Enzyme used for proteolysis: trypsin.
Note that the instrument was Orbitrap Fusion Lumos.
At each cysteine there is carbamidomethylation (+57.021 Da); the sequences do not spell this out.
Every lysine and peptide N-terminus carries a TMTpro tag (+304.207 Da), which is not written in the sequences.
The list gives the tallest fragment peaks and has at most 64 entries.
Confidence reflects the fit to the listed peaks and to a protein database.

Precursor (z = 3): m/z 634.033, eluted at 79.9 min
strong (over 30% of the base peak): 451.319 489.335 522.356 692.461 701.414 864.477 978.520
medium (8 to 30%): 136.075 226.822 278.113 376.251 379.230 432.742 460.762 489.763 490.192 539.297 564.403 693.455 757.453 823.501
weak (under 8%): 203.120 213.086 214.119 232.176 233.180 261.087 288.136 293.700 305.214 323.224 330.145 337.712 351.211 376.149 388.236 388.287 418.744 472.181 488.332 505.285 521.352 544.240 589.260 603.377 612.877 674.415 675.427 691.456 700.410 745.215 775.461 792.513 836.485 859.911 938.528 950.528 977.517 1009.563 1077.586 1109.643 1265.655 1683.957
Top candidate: AIPN[Deamidated]YNVMGLAK
ID confidence: 98%
Modifications: deamidation on N4
Elemental formula: C74[13C]14H144N16[15N]4O23S
Matched intensity: 70%
Neutral mass: 1899.077 Da
Order not fixed by the main ion series: P3-N4
Peak identities:
- y1, 451.319
- y2, 522.356
- y4, 692.461
- y5, 823.501
- b1, 376.251
- b2, 489.335
- b4, 701.414
- b5, 864.477
- b6, 978.520
- b7, 1077.586
- b9, 1265.655
- a5, 836.485
- a6, 950.528
- int PN[Deamidated], 213.086
- int NV, 214.119
- int YN, 278.113
- int VMG, 288.136
- int PN[Deamidated]Y, 376.149
- int PN[Deamidated]YN, 490.192
- int PN[Deamidated]YNV, 589.260
- imm(Y), 136.075
- tag ion, 305.214